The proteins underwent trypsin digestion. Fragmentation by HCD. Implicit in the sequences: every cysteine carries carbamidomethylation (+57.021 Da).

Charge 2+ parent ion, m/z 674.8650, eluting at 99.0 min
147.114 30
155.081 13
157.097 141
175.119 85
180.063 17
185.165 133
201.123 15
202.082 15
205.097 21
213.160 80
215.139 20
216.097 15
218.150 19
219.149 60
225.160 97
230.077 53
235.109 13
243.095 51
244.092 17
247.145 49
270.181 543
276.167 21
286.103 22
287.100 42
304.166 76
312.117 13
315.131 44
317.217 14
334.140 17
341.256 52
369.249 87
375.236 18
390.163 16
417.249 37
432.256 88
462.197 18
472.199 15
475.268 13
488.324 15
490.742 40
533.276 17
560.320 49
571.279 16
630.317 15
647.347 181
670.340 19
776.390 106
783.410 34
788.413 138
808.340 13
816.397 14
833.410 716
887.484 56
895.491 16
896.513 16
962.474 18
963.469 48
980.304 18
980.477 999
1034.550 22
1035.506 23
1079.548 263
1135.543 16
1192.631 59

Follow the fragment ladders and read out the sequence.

Taking the precursor at m/z 674.8650 with its charge of 2+, we get a neutral mass of 1347.715 Da.

y series (read from the C-terminus; start 19.018, water plus a proton):
y1 175.119: +156.101 = R
y3 375.236: +200.117 = perhaps L/I + S, or T + V (order unknown)
y4 432.256: +57.020 = G
y5 560.320: +128.064 = Q
y6 647.347: +87.027 = S
y7 776.390: +129.043 = E
y8 833.410: +57.020 = G
y9 980.477: +147.067 = F
y10 1079.548: +99.071 = V
y11 1192.631: +113.083 = L/I
The last y ion falls 156.09 short of MH+, which corresponds to perhaps R, or G + V (order unknown)

The b ions, taken from the N-terminus, build up from a proton (1.007):
b? 157.097: +156.090 = perhaps R, or G + V (order unknown)
b? 270.181: +113.084 = L/I
b? 369.249: +99.068 = V

These steps get as far as {156.090}LVFGESQG{200.117}R, leaving the gaps open. Each L may be isoleucine.

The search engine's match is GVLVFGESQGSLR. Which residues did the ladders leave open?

GV accounts for the 156.090 gap (calc. 156.090).
SL accounts for the 200.117 gap (calc. 200.116).
Whole peptide: calculated 1347.715 Da, measured 1347.715.

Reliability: very strong
What each peak is: y1 at 175.119, y3 at 375.236, y4 at 432.256, y5 at 560.320, y6 at 647.347, y7 at 776.390, y8 at 833.410, y9 at 980.477, y9++ at 490.742, y10 at 1079.548, y11 at 1192.631, b2 at 157.097, b3 at 270.181, b4 at 369.249, y6-NH3 at 630.317, y9-H2O at 962.474, a4 at 341.256, int VL-CO at 185.165, int SL at 201.123, int FG at 205.097, int VL at 213.160, int SQ at 216.097, int VF-CO at 219.149, int VF at 247.145, int VFG at 304.166, int FGE at 334.140, int LVFG at 417.249